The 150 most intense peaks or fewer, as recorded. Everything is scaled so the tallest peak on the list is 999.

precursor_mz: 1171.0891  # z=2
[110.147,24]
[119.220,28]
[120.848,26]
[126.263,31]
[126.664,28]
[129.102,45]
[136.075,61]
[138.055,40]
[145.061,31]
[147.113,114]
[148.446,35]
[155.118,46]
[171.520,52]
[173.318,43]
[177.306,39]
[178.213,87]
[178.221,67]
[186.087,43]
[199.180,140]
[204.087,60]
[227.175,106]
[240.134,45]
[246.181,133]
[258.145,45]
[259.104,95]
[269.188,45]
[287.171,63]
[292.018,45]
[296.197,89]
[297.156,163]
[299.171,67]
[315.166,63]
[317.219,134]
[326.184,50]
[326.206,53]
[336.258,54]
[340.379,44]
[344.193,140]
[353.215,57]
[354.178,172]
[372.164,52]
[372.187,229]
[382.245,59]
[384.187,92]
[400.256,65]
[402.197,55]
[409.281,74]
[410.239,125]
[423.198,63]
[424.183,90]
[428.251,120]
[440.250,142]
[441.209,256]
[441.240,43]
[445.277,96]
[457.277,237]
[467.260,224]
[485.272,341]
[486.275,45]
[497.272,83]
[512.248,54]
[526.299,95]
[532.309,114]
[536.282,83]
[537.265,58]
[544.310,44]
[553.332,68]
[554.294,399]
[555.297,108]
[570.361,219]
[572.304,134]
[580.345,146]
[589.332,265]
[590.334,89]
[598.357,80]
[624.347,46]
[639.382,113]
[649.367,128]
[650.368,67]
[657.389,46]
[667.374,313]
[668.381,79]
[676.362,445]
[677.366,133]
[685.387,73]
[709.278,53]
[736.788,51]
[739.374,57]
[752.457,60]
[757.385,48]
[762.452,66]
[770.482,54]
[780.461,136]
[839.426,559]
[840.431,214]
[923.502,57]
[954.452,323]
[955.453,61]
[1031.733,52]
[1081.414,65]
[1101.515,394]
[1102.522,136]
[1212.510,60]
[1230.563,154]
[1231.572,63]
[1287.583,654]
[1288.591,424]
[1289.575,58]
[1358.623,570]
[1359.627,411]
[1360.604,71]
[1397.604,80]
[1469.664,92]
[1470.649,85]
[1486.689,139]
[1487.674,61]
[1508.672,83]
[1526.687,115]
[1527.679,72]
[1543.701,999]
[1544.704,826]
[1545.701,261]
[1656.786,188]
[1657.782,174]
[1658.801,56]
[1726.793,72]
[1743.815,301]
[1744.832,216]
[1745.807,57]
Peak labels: 1543.70 y_15+; 1544.70 y_15+ M+1; 1287.58 y_12+; 1358.62 y_13+; 839.43 y_8+; 676.36 y_7+; 1288.59 y_12+ M+1; 1359.63 y_13+ M+1; 1101.52 y_10+; 485.27 b_6+; 954.45 y_9+; 667.37 b_8-H2O+; 1743.82 y_17+; 589.33 y_6+; 1545.70 y_15+ M+2; 457.28 a_6+; 467.26 b_6-H2O+; 570.36 a_7+; 1744.83 y_17+ M+1; 840.43 y_8+ M+1; 1656.79 y_16+; 1657.78 y_16+ M+1; 1230.56 y_11+; 580.35 b_7-H2O+; 199.18 a_2+; 1486.69 y_14+; 780.46 b_9-H2O+; 1102.52 y_10+ M+1; 317.22 y_3+; 572.30 y_6-NH3+; 677.37 y_7+ M+1; 246.18 y_2+; 410.24 b_5-H2O+; 428.25 b_5+; 1526.69 y_15-NH3+; 532.31 y_5+; 147.11 y_1+; 227.18 b_2+; 445.28 y_4+; 259.10 int GSGG; 1469.66 y_14-NH3+; 590.33 y_6+ M+1; 598.36 b_7+; 668.38 b_8-H2O+ M+1; 685.39 b_8+; 1726.79 y_17-NH3+; 1527.68 y_15-NH3+ M+1; 299.17 int IGQ; 400.26 a_5+; 1231.57 y_11+ M+1; 315.17 int LGSG; 955.45 y_9+ M+1; 136.08 imm(Y); 353.22 b_4-H2O+; 657.39 a_8+; 129.10 y_1-H2O+; 240.13 int LGS-H2O; 486.28 b_6+ M+1; 258.15 int LGS; 186.09 int GQ; 145.06 int GS
Likeliest peptide: ILGSGGLSIGQAGEFDYSGSQAVK, probability 0.99
Error: +1.7 ppm; Explained intensity: 70%; Backbone bonds with an ion: 20 of 23; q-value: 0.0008; Taxon: Homo sapiens; Order not shown by the fragments: G3-G5

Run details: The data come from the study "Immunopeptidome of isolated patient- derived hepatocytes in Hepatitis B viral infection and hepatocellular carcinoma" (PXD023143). The origin of the sample is Homo sapiens. Experimental condition: extract: HLA-I bound peptides (immunoprecipitation). Peptides analyzed as is, no protease digest. Instrument and fragmentation method: Orbitrap Fusion Lumos, HCD.